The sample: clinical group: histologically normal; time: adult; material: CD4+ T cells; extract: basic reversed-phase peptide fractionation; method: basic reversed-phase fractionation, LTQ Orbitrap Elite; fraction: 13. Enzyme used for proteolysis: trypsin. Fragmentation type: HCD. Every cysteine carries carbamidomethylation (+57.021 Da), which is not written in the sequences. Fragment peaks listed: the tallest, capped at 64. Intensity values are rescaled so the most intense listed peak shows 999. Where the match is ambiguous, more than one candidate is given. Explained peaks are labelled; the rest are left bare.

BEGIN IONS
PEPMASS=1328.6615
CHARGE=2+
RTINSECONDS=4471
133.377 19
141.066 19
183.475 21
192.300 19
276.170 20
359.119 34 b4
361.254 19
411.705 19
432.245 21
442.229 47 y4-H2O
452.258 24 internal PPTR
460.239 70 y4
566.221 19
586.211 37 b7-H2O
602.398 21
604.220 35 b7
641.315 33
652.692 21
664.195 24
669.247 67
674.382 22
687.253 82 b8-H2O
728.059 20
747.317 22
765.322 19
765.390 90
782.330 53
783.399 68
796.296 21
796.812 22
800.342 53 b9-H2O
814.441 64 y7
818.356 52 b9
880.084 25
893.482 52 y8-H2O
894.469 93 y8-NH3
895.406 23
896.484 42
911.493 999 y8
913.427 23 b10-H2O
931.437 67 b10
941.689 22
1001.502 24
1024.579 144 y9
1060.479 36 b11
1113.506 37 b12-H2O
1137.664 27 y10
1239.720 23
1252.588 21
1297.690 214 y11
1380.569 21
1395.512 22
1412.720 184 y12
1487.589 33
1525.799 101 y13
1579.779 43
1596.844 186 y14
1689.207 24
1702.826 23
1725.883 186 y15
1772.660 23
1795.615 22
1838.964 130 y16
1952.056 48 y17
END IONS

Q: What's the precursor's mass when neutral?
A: The calculation (m/z − 1.00728) × 2 returns 2655.308 Da.

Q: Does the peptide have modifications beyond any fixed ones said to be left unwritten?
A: Yes - deamidation on N3.

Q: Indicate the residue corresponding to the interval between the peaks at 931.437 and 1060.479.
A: They sit 129.042 apart, and that matches glutamate (E) (residue mass 129.043).

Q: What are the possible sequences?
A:
1) DGN(deam)ASGTTLLEALDCILPPTRPTDK [0.99]

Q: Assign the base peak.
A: m/z 911.493: y8, the last 8 residues (PPTRPTDK), charge 1+.